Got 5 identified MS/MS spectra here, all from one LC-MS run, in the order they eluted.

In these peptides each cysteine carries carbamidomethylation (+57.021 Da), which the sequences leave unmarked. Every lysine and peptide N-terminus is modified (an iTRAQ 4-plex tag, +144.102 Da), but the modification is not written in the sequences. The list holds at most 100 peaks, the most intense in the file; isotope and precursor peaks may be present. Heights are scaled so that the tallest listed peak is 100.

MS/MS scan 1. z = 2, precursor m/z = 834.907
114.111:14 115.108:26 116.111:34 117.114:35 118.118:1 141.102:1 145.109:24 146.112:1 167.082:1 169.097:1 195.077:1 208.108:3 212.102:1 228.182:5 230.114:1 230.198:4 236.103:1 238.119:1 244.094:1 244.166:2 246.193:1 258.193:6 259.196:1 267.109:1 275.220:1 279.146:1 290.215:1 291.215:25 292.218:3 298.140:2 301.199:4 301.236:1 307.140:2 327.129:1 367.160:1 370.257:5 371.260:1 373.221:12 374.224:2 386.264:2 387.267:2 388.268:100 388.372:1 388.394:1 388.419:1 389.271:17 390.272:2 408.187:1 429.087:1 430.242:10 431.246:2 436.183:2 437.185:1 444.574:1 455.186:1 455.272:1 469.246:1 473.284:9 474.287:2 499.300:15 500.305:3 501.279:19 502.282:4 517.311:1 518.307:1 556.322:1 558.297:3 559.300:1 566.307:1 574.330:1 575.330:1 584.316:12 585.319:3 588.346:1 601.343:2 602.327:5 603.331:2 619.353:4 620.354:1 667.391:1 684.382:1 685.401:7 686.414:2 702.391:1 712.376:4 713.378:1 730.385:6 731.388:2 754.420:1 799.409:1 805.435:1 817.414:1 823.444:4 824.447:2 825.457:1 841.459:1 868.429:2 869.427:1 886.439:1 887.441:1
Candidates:
  IDGATQSS[Phospho]PAEPK (confidence 85%)
  IDGATQS[Phospho]SPAEPK (confidence 15%)
These differ only in where the modification sits.
Calculated monoisotopic mass: 1667.8011 Da
Taxon: Homo sapiens
Fragment annotation under the best match: tag reporter (114.111); tag reporter (115.108); tag reporter (116.111); tag reporter (117.114); tag reporter M+1 (118.118); internal PA-CO (141.102); cleaved tag (145.109); cleaved tag M+1 (146.112); internal PA (169.097); internal TQ-H2O (212.102); internal TQ (230.114); a1+ (230.198); internal DGA (244.094); b1+ (258.193); b1+ M+1 (259.196); y1+ (291.215); y1+ M+1 (292.218); internal PAE (298.140); y2-H2O+ (370.257); y2-H2O+ M+1 (371.260); b2+ (373.221); b2+ M+1 (374.224); y2+ (388.268); b3+ (430.242); b3+ M+1 (431.246); a4+ (473.284); a4+ M+1 (474.287); y3-H2O+ (499.300); y3-H2O+ M+1 (500.305); b4+ (501.279); b4+ M+1 (502.282); y3+ (517.311); a5+ (574.330); b5-H2O+ (584.316); b5-H2O+ M+1 (585.319); y4+ (588.346); b5+ (602.327); b5+ M+1 (603.331); y5-H2O+ (667.391); y5+ (685.401); a6+ (702.391); b6-H2O+ (712.376); b6-H2O+ M+1 (713.378); b6+ (730.385); b6+ M+1 (731.388); y6-H3PO4+ (754.420); b7-H2O+ (799.409); b7+ (817.414); y7-H3PO4+ (841.459); b8-H3PO4+ (886.439); b8-H3PO4+ M+1 (887.441)

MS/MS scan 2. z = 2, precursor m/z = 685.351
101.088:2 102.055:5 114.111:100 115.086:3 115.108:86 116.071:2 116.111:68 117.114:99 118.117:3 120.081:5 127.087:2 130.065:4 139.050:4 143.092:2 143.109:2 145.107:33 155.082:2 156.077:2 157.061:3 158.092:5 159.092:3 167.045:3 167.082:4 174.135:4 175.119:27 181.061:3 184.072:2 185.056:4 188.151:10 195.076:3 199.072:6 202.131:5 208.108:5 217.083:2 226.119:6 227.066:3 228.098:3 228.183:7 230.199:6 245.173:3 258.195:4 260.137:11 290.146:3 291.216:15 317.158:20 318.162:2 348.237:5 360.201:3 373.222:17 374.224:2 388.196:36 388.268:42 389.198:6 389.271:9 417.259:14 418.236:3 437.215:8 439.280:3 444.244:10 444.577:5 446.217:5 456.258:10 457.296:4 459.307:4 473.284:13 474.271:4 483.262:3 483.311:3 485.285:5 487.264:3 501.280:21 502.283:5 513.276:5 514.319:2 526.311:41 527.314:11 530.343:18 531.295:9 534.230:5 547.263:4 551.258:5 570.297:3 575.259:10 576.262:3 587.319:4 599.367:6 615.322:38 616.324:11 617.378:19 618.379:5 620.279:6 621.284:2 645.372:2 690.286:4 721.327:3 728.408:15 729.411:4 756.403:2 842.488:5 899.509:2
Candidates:
  GDALNLSS[Phospho]PK (confidence 90%)
  GDALNLS[Phospho]SPK (confidence 5%)
These differ only in where the modification sits.
Calculated monoisotopic mass: 1368.6894 Da
Fragment annotation under the best match: tag reporter (114.111); tag reporter (115.108); tag reporter (116.111); tag reporter (117.114); tag reporter M+1 (118.117); a1+ (174.135); b1+ (202.131); y1+ (291.216); b2+ (317.158); b2+ M+1 (318.162); a3+ (360.201); b3+ (388.196); y2+ (388.268); b3+ M+1 (389.198); y2+ M+1 (389.271); a4+ (473.284); b4+ (501.280); b4+ M+1 (502.283); b5+ (615.322); b5+ M+1 (616.324); b6+ (728.408); b6+ M+1 (729.411)

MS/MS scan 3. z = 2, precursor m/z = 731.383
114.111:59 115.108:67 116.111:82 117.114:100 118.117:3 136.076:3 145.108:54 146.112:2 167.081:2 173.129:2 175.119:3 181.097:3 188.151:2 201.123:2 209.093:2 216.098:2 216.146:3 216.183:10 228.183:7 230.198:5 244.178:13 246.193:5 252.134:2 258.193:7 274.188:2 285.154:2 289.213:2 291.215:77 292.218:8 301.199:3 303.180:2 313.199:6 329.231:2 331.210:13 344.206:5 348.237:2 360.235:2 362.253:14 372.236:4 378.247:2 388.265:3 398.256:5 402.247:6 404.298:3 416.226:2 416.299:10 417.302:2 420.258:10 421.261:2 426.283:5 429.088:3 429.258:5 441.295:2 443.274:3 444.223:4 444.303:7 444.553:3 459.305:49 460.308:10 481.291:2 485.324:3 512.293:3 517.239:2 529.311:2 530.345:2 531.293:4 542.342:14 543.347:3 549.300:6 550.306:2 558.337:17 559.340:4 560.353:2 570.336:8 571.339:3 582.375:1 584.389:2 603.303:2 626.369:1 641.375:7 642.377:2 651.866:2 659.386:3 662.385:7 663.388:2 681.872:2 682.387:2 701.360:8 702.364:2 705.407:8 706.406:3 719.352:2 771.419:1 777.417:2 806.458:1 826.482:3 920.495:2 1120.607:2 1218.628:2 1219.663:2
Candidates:
  VSLNTYT[Phospho]PAK (confidence 98%)
Calculated monoisotopic mass: 1460.7520 Da
Taxon: Homo sapiens
Fragment annotation: tag reporter (114.111); tag reporter (115.108); tag reporter (116.111); tag reporter (117.114); tag reporter M+1 (118.117); Imm-Y (136.076); cleaved tag (145.108); cleaved tag M+1 (146.112); internal SL-CO (173.129); internal SL (201.123); internal NT (216.098); a1+ (216.183); b1+ (244.178); y1-NH3+ (274.188); y1+ (291.215); y1+ M+1 (292.218); b2-H2O+ (313.199); b2+ (331.210); y2+ (362.253); a3+ (416.299); a3+ M+1 (417.302); b3-H2O+ (426.283); y3-H2O+ (441.295); y3+ (459.305); y3+ M+1 (460.308); a4+ (530.345); y4-H3PO4+ (542.342); y4-H3PO4+ M+1 (543.347); b4+ (558.337); b4+ M+1 (559.340); b5-H2O+ (641.375); b5-H2O+ M+1 (642.377); b5+ (659.386); y5-H3PO4+ (705.407); y5-H3PO4+ M+1 (706.406); y6-H3PO4+ (806.458); y7-H3PO4+ (920.495); y9-H3PO4+ (1120.607)

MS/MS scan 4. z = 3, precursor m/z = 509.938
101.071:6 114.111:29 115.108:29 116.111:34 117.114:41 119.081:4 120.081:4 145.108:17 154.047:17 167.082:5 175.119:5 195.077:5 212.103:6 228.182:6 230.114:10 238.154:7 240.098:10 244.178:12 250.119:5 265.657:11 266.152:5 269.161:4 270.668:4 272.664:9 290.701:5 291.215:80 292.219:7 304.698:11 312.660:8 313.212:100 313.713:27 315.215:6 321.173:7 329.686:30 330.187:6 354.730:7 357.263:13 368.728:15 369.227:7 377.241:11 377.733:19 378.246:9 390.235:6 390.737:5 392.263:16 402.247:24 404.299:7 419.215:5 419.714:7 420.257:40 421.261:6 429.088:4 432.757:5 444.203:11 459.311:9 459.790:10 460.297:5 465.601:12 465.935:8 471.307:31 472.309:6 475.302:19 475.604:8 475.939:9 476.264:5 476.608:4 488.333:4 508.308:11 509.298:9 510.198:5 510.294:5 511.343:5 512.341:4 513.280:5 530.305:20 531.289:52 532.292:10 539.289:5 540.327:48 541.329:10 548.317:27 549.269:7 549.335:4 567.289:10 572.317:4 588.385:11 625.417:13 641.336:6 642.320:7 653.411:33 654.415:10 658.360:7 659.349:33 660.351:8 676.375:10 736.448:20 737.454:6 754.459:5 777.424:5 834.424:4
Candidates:
  VLNS[Phospho]LTQQEK (confidence 99%)
Calculated monoisotopic mass: 1526.7949 Da
Taxon: Homo sapiens
Fragment annotation: Imm-Q (101.071); tag reporter (114.111); tag reporter (115.108); tag reporter (116.111); tag reporter (117.114); cleaved tag (145.108); internal TQ-H2O (212.103); internal TQ (230.114); b1+ (244.178); y3-H2O++ (265.657); y3-NH3++ (266.152); y1+ (291.215); y1+ M+1 (292.219); y4-H2O++ (329.686); y4-H2O++ M+1 (330.187); b2+ (357.263); y2-H2O+ (402.247); y2+ (420.257); y2+ M+1 (421.261); b3+ (471.307); b3+ M+1 (472.309); internal S[Phospho]LTQ (510.198); y3-H2O+ (530.305); y3-NH3+ (531.289); y3-NH3+ M+1 (532.292); b4-H3PO4+ (540.327); b4-H3PO4+ M+1 (541.329); y3+ (548.317); b5-H3PO4+ (653.411); b5-H3PO4+ M+1 (654.415); y4-H2O+ (658.360); y4-NH3+ (659.349); y4-NH3+ M+1 (660.351); y4+ (676.375); b6-H3PO4+ (754.459); y5+ (777.424); b6-H2O+ (834.424)

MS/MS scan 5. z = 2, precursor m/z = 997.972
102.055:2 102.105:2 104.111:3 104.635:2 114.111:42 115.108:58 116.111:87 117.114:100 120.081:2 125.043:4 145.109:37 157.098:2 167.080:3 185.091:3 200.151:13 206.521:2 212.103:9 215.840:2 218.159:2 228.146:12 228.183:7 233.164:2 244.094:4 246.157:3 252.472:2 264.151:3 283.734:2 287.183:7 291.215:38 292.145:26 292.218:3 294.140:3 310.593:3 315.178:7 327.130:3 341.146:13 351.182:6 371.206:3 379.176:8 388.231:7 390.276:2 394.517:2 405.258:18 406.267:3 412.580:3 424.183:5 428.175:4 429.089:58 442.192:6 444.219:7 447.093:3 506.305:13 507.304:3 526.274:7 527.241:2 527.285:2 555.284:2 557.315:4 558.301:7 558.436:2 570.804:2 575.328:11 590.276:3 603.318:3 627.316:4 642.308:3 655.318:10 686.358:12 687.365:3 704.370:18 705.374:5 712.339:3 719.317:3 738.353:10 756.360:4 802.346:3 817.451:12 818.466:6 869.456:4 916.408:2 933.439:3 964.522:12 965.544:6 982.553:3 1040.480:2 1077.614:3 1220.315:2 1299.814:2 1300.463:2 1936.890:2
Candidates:
  M[Oxidation]SPNETLFLES[Phospho]TNK (confidence 98%)
Calculated monoisotopic mass: 1993.9311 Da
Fragment annotation: Imm-E (102.055); tag reporter (114.111); tag reporter (115.108); tag reporter (116.111); tag reporter (117.114); Imm-F (120.081); cleaved tag (145.109); a1+ (264.151); y1+ (291.215); b1+ (292.145); y1+ M+1 (292.218); b2-CH4SO+ (315.178); internal PNE (341.146); a2+ (351.182); b2+ (379.176); y2-NH3+ (388.231); y2+ (405.258); internal SPNE (428.175); internal PNET (442.192); y3+ (506.305); y3+ M+1 (507.304); b4-CH4SO+ (526.274); y4-H3PO4+ (575.328); b4+ (590.276); b5-CH4SO+ (655.318); y5-H3PO4+ (704.370); y5-H3PO4+ M+1 (705.374); b5+ (719.317); b6-CH4SO+ (756.360); y5+ (802.346); y6-H3PO4+ (817.451); b7+ (933.439); y7-H3PO4+ (964.522); y8-H3PO4+ (1077.614)

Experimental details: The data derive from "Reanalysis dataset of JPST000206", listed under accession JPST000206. The sample material stems from Homo sapiens. IMAC phosphopeptide enrichment, iTRAQ labelling (metastatic 116/117, parent 114/115), SCX fractionation, reversed-phase LC-MS/MS on LTQ Orbitrap Velos with HCD or CID fragmentation. The sample: strain: HCT116; material: cells; extract: IMAC phosphopeptide enrichment; itraq mix: metastatic clone (116, 117) and non-metastatic parent clone (114, 115). Enzyme: trypsin. Instrument: LTQ Orbitrap Velos.